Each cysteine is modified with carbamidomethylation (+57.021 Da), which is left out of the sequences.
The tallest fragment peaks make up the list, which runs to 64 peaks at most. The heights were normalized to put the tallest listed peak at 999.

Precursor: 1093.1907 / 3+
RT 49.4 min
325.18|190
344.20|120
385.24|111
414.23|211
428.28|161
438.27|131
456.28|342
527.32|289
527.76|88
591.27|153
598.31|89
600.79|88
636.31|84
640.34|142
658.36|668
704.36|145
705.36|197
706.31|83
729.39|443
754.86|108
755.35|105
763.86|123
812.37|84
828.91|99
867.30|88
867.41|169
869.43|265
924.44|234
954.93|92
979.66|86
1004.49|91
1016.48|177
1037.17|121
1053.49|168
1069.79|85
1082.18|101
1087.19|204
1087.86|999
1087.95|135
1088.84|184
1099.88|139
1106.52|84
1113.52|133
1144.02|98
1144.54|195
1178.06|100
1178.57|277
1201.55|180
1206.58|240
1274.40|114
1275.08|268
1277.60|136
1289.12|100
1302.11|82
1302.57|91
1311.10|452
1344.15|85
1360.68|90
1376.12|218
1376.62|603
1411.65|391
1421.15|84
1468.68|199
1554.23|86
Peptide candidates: {"VATAIAMAFDNAALHGTN[-17.0265]APSAFQGYLDQSNK": 0.20, "VATAIAMAFDN[-17.0265]AALHGTNAPSAFQGYLDQSNK": 0.10, "VATAIAMAFDNAALHGTNAPSAFQ[-17.0265]GYLDQSNK": 0.05, "none of these": 0.65}
Neutral mass: 3276.550 Da
Peak identities, assuming the first: 325.18 b4-H2O, 438.27 b5-H2O, 456.28 b5, 527.32 b6, 591.27 y5, 640.34 b7-H2O, 658.36 b7, 704.36 y6, 729.39 b8, 754.86 y14-NH3^2, 867.41 y7, 924.44 y8, 1004.49 b21^2, 1087.19 p-H2O^3, 1113.52 b23^2, 1144.02 y22^2, 1201.55 y23^2, 1275.08 y24^2, 1302.11 y25-NH3^2, 1344.15 b27^2, 1360.68 b14, 1376.12 y26^2, 1376.62 y26^2+i, 1411.65 y27^2, 1554.23 y30^2

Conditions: The biological source of the sample is Mycobacterium phage Bxb1. Recorded for this sample: material: purified phage particles; extract: SDS lysate, S-trap tryptic digest. Proteolysis: trypsin. Mass spectrometer: timsTOF Pro 2.